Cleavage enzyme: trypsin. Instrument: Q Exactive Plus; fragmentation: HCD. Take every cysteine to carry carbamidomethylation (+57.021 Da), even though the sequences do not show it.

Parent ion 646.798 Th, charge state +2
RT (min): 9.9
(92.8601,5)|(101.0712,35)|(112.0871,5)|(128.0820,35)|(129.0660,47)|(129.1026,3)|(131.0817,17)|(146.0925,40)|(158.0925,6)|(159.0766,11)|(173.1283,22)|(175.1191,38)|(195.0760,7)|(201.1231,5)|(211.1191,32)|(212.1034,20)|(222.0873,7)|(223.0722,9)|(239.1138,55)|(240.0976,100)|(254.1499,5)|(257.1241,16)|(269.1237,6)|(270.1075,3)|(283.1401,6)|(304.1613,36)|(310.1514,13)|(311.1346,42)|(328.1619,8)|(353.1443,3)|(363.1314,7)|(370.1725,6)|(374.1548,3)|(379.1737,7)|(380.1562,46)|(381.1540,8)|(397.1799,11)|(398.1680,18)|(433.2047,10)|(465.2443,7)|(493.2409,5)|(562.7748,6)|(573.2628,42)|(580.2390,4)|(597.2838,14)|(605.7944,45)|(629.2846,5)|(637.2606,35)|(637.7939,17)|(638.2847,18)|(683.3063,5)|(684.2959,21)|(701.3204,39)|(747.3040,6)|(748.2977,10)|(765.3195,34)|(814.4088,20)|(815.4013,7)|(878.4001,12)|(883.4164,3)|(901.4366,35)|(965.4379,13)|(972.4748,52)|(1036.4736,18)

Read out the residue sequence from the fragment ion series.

Since the precursor at m/z 646.798 has charge 2+, its neutral mass is 1291.581 Da.

The y-ion series, read from the C-terminus, with a start of 19.018 (water plus a proton):
y1 175.1191: +156.1013 = R
y2 304.1613: +129.0422 = E
y3 433.2047: +129.0434 = E
y4 580.2390: +147.0343 = M(+15.99)
y5 637.2606: +57.0216 = G
y6 765.3195: +128.0589 = Q
y7 878.4001: +113.0806 = L/I
y8 965.4379: +87.0378 = S
y9 1036.4736: +71.0357 = A
The last y ion falls 256.12 short of MH+, which corresponds to a gap consistent with Q + Q

With a proton (1.007) as the starting point, the b ladder from the N-terminus reads:
b2 257.1241: +256.1168 = a gap consistent with Q + Q
b3 328.1619: +71.0378 = A

Combined: <256.1168>ASLQGM(ox)EER. These steps give only the mass of each gap. Mass does not tell L from I, so L stands for either.

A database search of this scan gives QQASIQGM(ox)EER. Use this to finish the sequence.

256.1168 Da is QQ, whose residues add up to 256.117.
Its calculated mass is 1291.583 Da, and the precursor gives 1291.581.

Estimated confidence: 0.99
Matched peaks:
- 175.1191: y1+
- 304.1613: y2+
- 433.2047: y3+
- 580.2390: y4+
- 637.2606: y5+
- 765.3195: y6+
- 878.4001: y7+
- 965.4379: y8+
- 1036.4736: y9+
- 257.1241: b2+
- 328.1619: b3+
- 158.0925: y1-NH3+
- 573.2628: y5-CH4SO+
- 701.3204: y6-CH4SO+
- 747.3040: y6-H2O+
- 748.2977: y6-NH3+
- 374.1548: y6-H2O++
- 814.4088: y7-CH4SO+
- 901.4366: y8-CH4SO+
- 972.4748: y9-CH4SO+
- 239.1138: b2-H2O+
- 240.0976: b2-NH3+
- 310.1514: b3-H2O+
- 311.1346: b3-NH3+
- 397.1799: b4-H2O+
- 398.1680: b4-NH3+
- 101.0712: a1+
- 637.7939: precursor-H2O++
- 638.2847: precursor-NH3++
- 131.0817: internal AS-CO
- 159.0766: internal AS
- 173.1283: internal SI-CO
- 201.1231: internal SI
- 112.0871: immonium R-NH3